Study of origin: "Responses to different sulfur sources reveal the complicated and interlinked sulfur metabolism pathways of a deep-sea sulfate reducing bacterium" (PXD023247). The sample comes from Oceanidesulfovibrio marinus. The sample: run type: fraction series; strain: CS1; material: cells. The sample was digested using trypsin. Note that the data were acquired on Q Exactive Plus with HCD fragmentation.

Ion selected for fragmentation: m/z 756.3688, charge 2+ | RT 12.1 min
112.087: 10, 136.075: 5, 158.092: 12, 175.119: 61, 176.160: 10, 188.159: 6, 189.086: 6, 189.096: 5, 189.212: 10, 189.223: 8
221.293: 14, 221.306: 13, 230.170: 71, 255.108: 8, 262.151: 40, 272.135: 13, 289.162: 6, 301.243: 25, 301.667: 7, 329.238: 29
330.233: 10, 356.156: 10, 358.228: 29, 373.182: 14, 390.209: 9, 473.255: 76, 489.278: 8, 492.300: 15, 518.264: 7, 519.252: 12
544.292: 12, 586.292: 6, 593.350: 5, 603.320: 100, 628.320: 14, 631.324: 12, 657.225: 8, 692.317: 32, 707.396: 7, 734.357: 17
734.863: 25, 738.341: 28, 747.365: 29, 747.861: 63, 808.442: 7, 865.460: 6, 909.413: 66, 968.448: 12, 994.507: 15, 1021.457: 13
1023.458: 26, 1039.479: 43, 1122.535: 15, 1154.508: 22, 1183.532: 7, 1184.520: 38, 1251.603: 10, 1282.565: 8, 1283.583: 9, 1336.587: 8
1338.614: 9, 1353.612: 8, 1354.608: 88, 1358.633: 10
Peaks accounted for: 175.119 [y1 +R]; 289.162 [y2 +N]; 390.209 [y3 +T]; 489.278 [y4 +V]; 603.320 [y5 +N]; 968.448 [y8 +SYD]; 1039.479 [y9 +A]; 1154.508 [y10 +N[+0.9840]]; 358.228 [b1 +[+229.1629]-Q]; 473.255 [b2 +N[+0.9840]]; 544.292 [b3 +A]; 631.324 [b4 +S]; 909.413 [b6 +YD]; 1023.458 [b7 +N]; 1122.535 [b8 +V]; 158.092 [y1-NH3]; 272.135 [y2-NH3]; 373.182 [y3-NH3]; 586.292 [y5-NH3]; 330.233 [a1]; 747.365 [parent-H2O++]; 747.861 [parent-NH3++]; 112.087 [Imm-R-NH3]; 136.075 [Imm-Y]; 230.170 [whole tag]
Candidate: [+229.1629]-QN[+0.9840]ASYDNVTNR
Match probability: 0.99
Competing matches: -
Modifications: a TMT 6/10/11-plex tag on the N-terminus and deamidation on N2
Chemical formula: C59[13C]4H99N18[15N]O24
Calculated mass: 1510.7215 Da
Bonds covered: 9 of 10
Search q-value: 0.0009
Order not shown by the fragments: Y5-D6